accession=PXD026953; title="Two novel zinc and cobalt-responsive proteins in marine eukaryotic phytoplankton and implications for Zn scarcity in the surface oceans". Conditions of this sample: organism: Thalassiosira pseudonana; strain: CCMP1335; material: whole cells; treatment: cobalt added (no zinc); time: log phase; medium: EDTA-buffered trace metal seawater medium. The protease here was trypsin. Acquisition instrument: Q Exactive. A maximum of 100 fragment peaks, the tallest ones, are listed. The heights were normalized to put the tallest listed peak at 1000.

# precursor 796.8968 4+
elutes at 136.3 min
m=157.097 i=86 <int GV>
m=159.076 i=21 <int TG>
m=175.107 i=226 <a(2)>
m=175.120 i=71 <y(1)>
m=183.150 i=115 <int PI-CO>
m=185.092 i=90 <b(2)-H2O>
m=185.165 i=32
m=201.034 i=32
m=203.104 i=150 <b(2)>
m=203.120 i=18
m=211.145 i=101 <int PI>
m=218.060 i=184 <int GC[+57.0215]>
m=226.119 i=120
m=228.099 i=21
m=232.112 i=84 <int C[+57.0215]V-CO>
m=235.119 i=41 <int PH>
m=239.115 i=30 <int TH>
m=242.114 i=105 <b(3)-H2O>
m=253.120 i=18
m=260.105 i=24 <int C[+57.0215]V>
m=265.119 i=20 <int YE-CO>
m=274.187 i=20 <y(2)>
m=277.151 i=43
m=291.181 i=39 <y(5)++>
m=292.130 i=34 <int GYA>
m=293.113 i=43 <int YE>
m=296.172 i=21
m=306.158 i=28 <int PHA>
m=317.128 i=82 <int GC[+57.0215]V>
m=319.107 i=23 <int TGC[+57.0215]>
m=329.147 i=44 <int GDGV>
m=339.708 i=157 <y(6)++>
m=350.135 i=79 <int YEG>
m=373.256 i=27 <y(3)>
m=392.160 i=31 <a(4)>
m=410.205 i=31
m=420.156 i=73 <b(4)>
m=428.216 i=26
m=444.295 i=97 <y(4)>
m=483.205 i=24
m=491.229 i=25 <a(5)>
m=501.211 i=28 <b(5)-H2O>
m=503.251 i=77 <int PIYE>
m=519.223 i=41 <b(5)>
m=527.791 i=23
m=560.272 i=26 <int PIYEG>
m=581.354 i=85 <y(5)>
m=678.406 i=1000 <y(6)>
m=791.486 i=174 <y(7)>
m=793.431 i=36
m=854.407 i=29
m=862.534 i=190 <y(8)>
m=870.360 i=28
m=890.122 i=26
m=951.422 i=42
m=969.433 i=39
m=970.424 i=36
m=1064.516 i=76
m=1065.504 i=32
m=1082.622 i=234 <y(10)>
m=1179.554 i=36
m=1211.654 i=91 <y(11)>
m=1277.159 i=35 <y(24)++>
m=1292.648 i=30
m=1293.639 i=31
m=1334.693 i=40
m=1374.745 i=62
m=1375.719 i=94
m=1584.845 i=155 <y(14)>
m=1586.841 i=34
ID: TTGC[+57.0215]VLDSGDGVTHTVPIYEGYALPHAVVR
P(correct): 99%
Alternative assignments: none in contention
Mods: carbamidomethylation on C4; Elemental formula: C140H218N38O45S; Calculated mass: 3183.5659 Da; Mass error: -2.4 ppm; Intensity explained: 80%